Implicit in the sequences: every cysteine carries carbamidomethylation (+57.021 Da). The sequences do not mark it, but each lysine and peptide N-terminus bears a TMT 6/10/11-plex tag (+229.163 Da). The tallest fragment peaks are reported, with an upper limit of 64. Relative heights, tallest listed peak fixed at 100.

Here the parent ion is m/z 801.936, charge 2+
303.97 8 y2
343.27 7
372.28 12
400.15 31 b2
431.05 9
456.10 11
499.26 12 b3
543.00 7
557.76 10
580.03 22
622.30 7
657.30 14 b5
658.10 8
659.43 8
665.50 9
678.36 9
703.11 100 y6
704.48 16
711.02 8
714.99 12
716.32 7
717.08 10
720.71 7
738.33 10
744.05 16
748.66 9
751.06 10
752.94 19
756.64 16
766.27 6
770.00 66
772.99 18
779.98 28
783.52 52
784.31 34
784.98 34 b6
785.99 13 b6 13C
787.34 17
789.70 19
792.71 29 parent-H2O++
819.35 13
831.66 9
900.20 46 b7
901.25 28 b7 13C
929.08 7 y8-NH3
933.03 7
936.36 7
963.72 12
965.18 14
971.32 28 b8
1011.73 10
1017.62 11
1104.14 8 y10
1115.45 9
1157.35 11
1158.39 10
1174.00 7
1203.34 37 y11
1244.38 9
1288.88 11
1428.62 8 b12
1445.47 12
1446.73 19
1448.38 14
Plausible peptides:
1) GIVSAQDASLQER	0.99
Theoretical neutral mass: 1601.8576 Da | Matched intensity: 37% | Taxon: Homo sapiens | Precursor neutral mass: 1601.857 Da | Stretches of unproven order: G1-I2, S4-A5, S9-Q11

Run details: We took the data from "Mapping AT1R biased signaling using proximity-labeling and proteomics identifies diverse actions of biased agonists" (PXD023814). Organism(s): Homo sapiens. Recorded for this sample: material: cells (streptavidin-enriched proximity-labeled proteins); genotype: doxycycline-inducible AT1R-APEX overexpression; extract: biotin-streptavidin enrichment; method: TMT multiplexed labeling, Orbitrap. The digesting enzyme was trypsin. The method of fragmentation was CID. Expect fragment mass errors of up to 0.5 m/z.